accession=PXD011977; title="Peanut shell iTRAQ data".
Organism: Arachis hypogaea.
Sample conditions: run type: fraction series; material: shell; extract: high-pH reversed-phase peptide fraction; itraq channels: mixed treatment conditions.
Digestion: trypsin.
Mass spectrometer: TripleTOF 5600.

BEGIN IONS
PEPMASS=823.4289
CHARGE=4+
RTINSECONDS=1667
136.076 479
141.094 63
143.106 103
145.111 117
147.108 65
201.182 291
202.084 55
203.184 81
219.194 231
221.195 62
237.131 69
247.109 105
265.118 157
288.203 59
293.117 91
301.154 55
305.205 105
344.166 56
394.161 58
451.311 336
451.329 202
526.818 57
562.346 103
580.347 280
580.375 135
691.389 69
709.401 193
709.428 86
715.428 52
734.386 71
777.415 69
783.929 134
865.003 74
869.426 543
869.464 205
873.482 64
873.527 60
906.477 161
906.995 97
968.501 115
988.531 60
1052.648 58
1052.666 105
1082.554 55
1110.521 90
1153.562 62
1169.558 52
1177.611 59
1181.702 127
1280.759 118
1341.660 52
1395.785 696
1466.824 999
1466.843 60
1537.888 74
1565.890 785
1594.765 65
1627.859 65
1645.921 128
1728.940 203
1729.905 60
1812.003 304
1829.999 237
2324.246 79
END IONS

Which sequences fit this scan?
[iTRAQ8plex]-LK[iTRAQ8plex]SDEVDAVYTYESNVC[Carbamidomethyl]EEK[iTRAQ8plex]
How sure: 99%
Could also be: none found

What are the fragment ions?
451.311 y1
580.347 y2
709.401 y3
869.426 y4
968.501 y5
1082.554 y6
1169.558 y7
1052.648 b4
526.818 b4²⁺
1181.702 b5
1280.759 b6
1395.785 b7
1466.824 b8
1565.890 b9
1728.940 b10
1829.999 b11
562.346 y2-H2O
691.389 y3-H2O
1812.003 b11-H2O
906.995 b11-NH3²⁺
988.531 b12-NH3²⁺
1153.562 b15-NH3²⁺
1537.888 a9
247.109 int(YT-H2O)
265.118 int(YT)
394.161 int(TYE)
136.076 immonium Y

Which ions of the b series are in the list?
b4, b5, b6, b7, b8, b9, b10 and b11.

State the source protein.
MD-2-related lipid-recognition domain-containing protein (Ahy_B07g088299, A0A444YE32), residues 84 to 103.

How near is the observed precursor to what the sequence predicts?
Calculated m/z: 823.4271; error: +2.2 ppm.